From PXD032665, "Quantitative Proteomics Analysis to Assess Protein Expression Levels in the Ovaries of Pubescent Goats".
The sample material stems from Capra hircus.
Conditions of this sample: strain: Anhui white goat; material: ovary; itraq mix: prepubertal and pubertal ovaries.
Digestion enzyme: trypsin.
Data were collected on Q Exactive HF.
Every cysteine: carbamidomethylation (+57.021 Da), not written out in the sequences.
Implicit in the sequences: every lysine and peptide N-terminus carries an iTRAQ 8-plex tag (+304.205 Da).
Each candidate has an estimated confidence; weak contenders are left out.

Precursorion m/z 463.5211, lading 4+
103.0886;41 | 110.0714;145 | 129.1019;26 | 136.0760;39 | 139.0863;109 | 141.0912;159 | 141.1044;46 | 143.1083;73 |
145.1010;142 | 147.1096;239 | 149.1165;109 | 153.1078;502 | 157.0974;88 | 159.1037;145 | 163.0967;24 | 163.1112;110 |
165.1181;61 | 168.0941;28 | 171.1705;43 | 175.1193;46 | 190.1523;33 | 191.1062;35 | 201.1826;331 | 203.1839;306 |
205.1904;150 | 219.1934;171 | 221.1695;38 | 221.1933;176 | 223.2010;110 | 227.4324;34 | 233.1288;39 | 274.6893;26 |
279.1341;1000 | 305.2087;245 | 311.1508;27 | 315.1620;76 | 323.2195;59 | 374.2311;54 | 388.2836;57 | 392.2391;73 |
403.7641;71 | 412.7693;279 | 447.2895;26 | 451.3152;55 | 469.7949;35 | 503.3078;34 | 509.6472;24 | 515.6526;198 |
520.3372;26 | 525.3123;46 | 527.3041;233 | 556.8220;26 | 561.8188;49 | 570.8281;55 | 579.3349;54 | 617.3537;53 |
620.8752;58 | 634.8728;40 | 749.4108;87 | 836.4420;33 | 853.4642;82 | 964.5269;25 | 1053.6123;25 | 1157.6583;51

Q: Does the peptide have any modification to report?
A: No, nothing to report.

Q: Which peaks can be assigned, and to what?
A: {"136.0760": "imm Y", "279.1341": "y2", "305.2087": "whole tag", "392.2391": "b1", "403.7641": "b2-18^2", "412.7693": "b2^2", "469.7949": "b3^2", "527.3041": "b4^2", "561.8188": "b5-18^2", "570.8281": "b5^2", "1053.6123": "b4"}

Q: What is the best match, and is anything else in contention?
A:
1) SKNDSKPY 98%

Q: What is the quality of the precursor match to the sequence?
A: The calculated value is m/z 463.5239, and the resulting error is -6.1 ppm.